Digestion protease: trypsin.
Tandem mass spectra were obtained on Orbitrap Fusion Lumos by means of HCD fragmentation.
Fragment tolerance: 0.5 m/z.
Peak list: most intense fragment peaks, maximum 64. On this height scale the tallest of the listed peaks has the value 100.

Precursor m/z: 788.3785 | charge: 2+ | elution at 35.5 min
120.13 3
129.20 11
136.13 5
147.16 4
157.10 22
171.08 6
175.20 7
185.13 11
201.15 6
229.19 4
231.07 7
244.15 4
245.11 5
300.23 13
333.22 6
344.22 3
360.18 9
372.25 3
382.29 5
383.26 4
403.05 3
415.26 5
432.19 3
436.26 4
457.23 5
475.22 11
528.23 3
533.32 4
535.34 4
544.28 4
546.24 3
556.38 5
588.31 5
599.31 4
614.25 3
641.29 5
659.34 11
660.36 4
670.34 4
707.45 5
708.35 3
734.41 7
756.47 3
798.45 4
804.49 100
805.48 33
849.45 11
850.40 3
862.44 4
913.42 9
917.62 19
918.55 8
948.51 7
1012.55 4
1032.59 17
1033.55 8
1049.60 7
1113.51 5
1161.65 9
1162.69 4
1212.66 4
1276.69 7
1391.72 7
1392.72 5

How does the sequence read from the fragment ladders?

For the precursor at m/z 788.3785 in charge state 2+, the neutral mass is 1574.742 Da.

y ions, from the C-terminus, starting at water plus a proton (19.018):
y1 175.20: +156.18 = R
y3 333.22: +158.02 = a gap consistent with A + S, or G + T
y4 432.19: +98.97 = V
y5 533.32: +101.13 = T
y7 707.45: +174.13 = perhaps S + S
y8 804.49: +97.04 = P
y9 917.62: +113.13 = L/I
y10 1032.59: +114.97 = D
y11 1161.65: +129.06 = E
y12 1276.69: +115.04 = D
y13 1391.72: +115.03 = D
Taking the last y ion from MH+ leaves 184.03 = a gap consistent with A + L/I, or P + S

For the b series, read from the N-terminus and start from a proton (1.007):
b2 185.13: +184.12 = a gap consistent with A + L/I, or P + S
b3 300.23: +115.10 = D
b5 544.28: +244.05 = a gap consistent with D + E, or F + P, or L/I + M, or M(+15.99) + P
b6 659.34: +115.06 = D

Reading, N- to C-terminus: {184.12}DDEDLP{174.13}TV{158.02}R (unresolved stretches are given as masses). Mass does not tell L from I, so L stands for either.

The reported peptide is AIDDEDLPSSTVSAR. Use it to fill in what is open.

Gap 184.12 -> AI (184.121)
Gap 174.13 -> SS (174.064)
Gap 158.02 -> SA (158.069)
The peptide's calculated mass is 1574.742 Da.

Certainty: firm
Peak labels: [(804.49, "y(8)"), (805.48, "y(8) isotope"), (157.10, "a(2) or y(1)-H2O"), (917.62, "y(9)"), (1032.59, "y(10)"), (300.23, "b(3)"), (185.13, "b(2)"), (659.34, "b(6)"), (1161.65, "y(11)"), (1033.55, "y(10) isotope"), (918.55, "y(9) isotope"), (1391.72, "y(13)"), (175.20, "y(1)"), (1276.69, "y(12)"), (333.22, "y(3)"), (707.45, "y(7)"), (641.29, "b(6)-H2O"), (1392.72, "y(13) isotope"), (544.28, "b(5)"), (1162.69, "y(11) isotope"), (229.19, "y(2)-NH3"), (660.36, "b(6) isotope"), (533.32, "y(5)"), (432.19, "y(4)")]